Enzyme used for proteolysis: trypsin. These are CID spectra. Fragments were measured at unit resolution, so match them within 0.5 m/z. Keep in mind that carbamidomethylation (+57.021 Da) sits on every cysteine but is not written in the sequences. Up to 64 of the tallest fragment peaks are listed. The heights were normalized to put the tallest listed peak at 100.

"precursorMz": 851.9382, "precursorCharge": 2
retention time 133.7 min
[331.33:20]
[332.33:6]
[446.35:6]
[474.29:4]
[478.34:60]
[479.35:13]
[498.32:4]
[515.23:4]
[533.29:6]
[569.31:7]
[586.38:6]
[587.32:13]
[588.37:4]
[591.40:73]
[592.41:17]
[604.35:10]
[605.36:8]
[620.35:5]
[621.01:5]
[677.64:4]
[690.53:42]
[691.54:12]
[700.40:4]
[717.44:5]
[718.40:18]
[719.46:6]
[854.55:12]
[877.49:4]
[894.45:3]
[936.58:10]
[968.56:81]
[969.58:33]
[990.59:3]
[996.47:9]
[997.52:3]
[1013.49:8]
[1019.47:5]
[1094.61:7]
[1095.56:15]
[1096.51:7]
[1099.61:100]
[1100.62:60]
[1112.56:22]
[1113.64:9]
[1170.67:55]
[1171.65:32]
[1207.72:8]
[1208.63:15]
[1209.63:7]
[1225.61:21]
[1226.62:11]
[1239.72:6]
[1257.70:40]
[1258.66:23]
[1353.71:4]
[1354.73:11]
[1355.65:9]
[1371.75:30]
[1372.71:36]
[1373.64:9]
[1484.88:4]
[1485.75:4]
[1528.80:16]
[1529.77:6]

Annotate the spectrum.
mz,ion
331.33,y3
478.34,y4
591.40,y5
690.53,y6
968.56,y8
1099.61,y9
1170.67,y10
1257.70,y11
1371.75,y12
1484.88,y13
446.35,b4
533.29,b5
604.35,b6
1013.49,b9
1112.56,b10
1225.61,b11
1372.71,b12
1528.80,b14
1239.72,y11-18
620.35,y11-18^2+
1353.71,y12-18
515.23,b5-18
586.38,b6-18
587.32,b6-17
717.44,b7-18
718.40,b7-17
996.47,b9-17
1094.61,b10-18
1095.56,b10-17
1207.72,b11-18
1208.63,b11-17
1354.73,b12-18 or y12-17
479.35,y4 isotope
588.37,b6-17 isotope
592.41,y5 isotope
691.54,y6 isotope
719.46,b7-17 isotope
969.58,y8 isotope
997.52,b9-17 isotope
1096.51,b10-17 isotope
1100.62,y9 isotope
1113.64,b10 isotope
1171.65,y10 isotope
1209.63,b11-17 isotope
1226.62,b11 isotope
1258.66,y11 isotope
1373.64,b12 isotope
1485.75,y13 isotope
1529.77,b14 isotope

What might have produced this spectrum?
FALNSAMDYVIFGVR (confident)

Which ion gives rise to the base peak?
The ion y9 accounts for m/z 1099.61: the last 9 residues (MDYVIFGVR), charge 1+.

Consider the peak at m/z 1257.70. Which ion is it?
It is y11 at m/z 1257.70: the last 11 residues (SAMDYVIFGVR), charge 1+.

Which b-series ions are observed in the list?
b4, b5, b6, b9, b10, b11, b12 and b14.